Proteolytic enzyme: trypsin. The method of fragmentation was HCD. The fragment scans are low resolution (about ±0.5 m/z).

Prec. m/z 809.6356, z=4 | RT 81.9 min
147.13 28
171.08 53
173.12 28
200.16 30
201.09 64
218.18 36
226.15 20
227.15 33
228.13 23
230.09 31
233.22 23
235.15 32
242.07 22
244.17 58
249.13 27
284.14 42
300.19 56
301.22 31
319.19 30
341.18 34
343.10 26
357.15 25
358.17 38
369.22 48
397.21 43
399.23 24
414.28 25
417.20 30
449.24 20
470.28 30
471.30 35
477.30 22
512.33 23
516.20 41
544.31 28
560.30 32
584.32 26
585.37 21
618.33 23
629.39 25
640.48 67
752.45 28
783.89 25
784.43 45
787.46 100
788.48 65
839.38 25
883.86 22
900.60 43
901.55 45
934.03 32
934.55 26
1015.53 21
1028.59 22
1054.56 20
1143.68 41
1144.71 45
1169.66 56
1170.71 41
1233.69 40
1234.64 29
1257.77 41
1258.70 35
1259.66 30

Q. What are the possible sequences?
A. KDPEGLFLQDNIVAEFSVDENGHMC[+57.0215]ATAK 99%

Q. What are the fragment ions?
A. 147.13 y1 +K, 218.18 y2 +A, 319.19 y3 +T, 1233.69 y11, 783.89 y14++ +FSV, 883.86 y16++ +AE, 244.17 b2 +KD, 470.28 b4 +PE, 640.48 b6 +GL, 787.46 b7 +F, 900.60 b8 +L, 1028.59 b9 +Q, 1143.68 b10 +D, 1257.77 b11 +N, 629.39 b11++, 200.16 y2-H2O, 226.15 b2-H2O, 341.18 b3 or y6++, 788.48 b7 isotope, 1234.64 y11 isotope, 1258.70 b11 isotope

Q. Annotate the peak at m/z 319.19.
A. At m/z 319.19 the ion is y3, which denotes the last 3 residues (TAK), charge 1+.